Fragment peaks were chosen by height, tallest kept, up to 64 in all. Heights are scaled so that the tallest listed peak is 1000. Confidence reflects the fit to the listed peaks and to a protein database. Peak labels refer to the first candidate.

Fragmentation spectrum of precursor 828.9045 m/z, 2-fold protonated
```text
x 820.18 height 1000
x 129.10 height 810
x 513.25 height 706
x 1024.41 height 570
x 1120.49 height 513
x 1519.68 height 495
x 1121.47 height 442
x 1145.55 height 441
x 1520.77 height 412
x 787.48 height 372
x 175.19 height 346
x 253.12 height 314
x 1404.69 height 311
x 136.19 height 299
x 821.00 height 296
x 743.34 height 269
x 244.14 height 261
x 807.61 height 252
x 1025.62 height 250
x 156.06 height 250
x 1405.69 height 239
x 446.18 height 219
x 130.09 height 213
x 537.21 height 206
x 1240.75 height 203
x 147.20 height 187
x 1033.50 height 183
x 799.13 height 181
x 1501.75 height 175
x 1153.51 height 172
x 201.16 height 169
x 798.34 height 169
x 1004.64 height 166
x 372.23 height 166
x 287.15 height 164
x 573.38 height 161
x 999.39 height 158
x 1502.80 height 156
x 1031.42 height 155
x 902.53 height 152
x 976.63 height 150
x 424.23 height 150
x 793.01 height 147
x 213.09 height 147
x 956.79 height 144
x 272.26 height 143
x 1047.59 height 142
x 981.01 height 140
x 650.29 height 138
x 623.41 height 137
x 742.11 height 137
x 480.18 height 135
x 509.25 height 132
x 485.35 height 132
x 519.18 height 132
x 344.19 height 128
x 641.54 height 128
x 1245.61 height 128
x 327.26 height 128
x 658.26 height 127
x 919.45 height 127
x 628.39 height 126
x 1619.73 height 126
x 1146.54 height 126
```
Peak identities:
prec-H2O++: 820.18
y10: 1120.49
y14: 1519.68
y10 isotope: 1121.47
y14 isotope: 1520.77
y7: 787.48
y1: 175.19
b2: 253.12
y13: 1404.69
y13 isotope: 1405.69
y4: 446.18
b5: 537.21
y9: 1033.50
y14-H2O: 1501.75
b9: 999.39
y14-H2O isotope: 1502.80
y8: 902.53
b4: 424.23
a5: 509.25
b5-H2O: 519.18
y6: 658.26
Suggested sequence: HN[Deamidated]GNISMDEVISIAR
Confidence: 99%
Mods: deamidation on N2
Molecular formula: C68H113N21O25S
Precursor error: +0.4 ppm
Share of listed intensity explained: 40%
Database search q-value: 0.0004
Observed mass: 1655.794 Da

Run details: The biological source of the sample is Xenopus laevis. Recorded for this sample: material: egg extract; extract: biotinylated H3.3 N-terminal tail peptide pull-down, streptavidin beads. Proteins were proteolysed with trypsin. Acquisition: HCD on Orbitrap Fusion. Fragment tolerance: 0.5 m/z.